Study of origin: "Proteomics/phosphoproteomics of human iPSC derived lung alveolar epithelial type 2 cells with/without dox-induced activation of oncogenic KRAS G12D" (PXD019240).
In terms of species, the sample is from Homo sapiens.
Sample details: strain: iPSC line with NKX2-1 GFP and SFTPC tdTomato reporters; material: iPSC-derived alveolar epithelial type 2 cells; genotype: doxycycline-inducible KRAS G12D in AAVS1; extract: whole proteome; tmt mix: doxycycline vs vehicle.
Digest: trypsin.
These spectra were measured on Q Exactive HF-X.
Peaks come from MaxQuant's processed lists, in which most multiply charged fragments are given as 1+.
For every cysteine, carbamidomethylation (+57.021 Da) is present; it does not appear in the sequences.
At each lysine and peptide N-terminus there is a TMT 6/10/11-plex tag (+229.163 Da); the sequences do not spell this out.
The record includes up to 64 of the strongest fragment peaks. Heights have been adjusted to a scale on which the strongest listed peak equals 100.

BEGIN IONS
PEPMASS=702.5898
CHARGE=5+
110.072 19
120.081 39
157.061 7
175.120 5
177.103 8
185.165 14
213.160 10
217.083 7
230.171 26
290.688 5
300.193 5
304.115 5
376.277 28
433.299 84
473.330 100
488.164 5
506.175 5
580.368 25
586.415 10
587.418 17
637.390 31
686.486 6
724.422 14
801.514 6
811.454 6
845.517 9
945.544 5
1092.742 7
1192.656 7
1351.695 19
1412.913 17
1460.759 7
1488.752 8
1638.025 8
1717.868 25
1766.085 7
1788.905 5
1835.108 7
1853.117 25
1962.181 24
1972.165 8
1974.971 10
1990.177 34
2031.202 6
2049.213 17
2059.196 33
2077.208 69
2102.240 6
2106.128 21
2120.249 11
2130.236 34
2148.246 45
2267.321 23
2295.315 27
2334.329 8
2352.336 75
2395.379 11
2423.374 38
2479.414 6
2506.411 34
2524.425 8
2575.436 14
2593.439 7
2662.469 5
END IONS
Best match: KEEPKLPQQSHSAFGATSSSSGFGK
Match probability: 0.99
Alternative assignments: none close
Modified residues: only the fixed ones | Monoisotopic mass: 3507.9133 Da | Share of listed intensity explained: 70% | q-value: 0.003 | Species: Homo sapiens | Order not fixed by the main ion series: K1-E3, P4-L6, P7-Q8
Explained peaks:
m/z 110.072: imm. H
m/z 120.081: imm. F
m/z 230.171: intact tag
m/z 290.688: y3²⁺
m/z 376.277: y1
m/z 433.299: y2
m/z 580.368: y3
m/z 637.390: y4
m/z 724.422: y5
m/z 811.454: y6
m/z 845.517: b3
m/z 1412.913: b6
m/z 1638.025: b8
m/z 1766.085: b9
m/z 1835.108: b10-H2O
m/z 1853.117: b10
m/z 1962.181: a11
m/z 1972.165: b11-H2O
m/z 1990.177: b11
m/z 2049.213: a12
m/z 2059.196: b12-H2O
m/z 2077.208: b12
m/z 2120.249: a13
m/z 2130.236: b13-H2O
m/z 2148.246: b13
m/z 2267.321: a14
m/z 2295.315: b14
m/z 2334.329: b15-H2O
m/z 2352.336: b15
m/z 2395.379: a16
m/z 2423.374: b16
m/z 2506.411: b17-H2O
m/z 2524.425: b17
m/z 2593.439: b18-H2O